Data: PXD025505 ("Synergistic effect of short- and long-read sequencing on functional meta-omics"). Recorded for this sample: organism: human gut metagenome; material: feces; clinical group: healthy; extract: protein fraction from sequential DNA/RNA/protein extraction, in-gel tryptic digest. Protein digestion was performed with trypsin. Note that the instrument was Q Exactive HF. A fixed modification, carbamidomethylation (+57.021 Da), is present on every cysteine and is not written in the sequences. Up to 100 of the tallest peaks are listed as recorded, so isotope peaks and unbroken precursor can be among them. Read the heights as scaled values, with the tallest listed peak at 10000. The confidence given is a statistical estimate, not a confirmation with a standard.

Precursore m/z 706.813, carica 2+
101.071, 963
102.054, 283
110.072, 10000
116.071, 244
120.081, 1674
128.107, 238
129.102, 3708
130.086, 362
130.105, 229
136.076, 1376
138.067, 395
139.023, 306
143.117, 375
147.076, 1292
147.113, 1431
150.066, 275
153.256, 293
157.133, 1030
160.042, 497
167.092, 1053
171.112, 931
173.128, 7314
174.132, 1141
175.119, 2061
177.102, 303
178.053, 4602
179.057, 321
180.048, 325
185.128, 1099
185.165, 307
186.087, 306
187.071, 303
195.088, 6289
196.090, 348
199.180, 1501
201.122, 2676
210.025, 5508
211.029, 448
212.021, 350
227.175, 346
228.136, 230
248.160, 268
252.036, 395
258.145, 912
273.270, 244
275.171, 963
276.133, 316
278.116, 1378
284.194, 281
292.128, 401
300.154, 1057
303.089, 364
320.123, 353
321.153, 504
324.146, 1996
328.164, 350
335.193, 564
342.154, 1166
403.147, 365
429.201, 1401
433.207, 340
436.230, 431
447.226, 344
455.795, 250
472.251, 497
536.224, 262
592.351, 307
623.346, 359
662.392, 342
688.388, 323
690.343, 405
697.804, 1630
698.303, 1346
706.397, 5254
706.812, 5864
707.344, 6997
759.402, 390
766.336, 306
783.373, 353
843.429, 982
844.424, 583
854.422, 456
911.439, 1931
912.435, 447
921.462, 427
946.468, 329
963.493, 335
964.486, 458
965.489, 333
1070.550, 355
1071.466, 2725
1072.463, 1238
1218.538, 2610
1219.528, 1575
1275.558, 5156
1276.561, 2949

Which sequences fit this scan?
HGFCGACATIYR - very high

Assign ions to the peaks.
- imm(H), 110.072
- imm(F), 120.081
- imm(Y), 136.076
- a2, 167.092
- y1, 175.119
- b2, 195.088
- b2 isotope, 196.090
- y2-NH3, 321.153
- b3-H2O, 324.146
- b3, 342.154
- y8-H2O 2+, 447.226
- y5, 623.346
- p-H2O 2+, 697.804
- p-H2O 2+ isotope, 698.303
- p 2+, 706.812
- y6, 783.373
- y7, 854.422
- y8, 911.439
- y8 isotope, 912.435
- y9, 1071.466
- y9 isotope, 1072.463
- y10, 1218.538
- y11, 1275.558
- y11 isotope, 1276.561
Likely co-fragmented peptide: TVTGEDVSQENLGGASVHSTK, charge 3, m/z 706.01; its peaks: y1 147.113, b2 201.122, y2 248.160, y3 335.193, y4 472.251, y9 843.429, y11 1070.550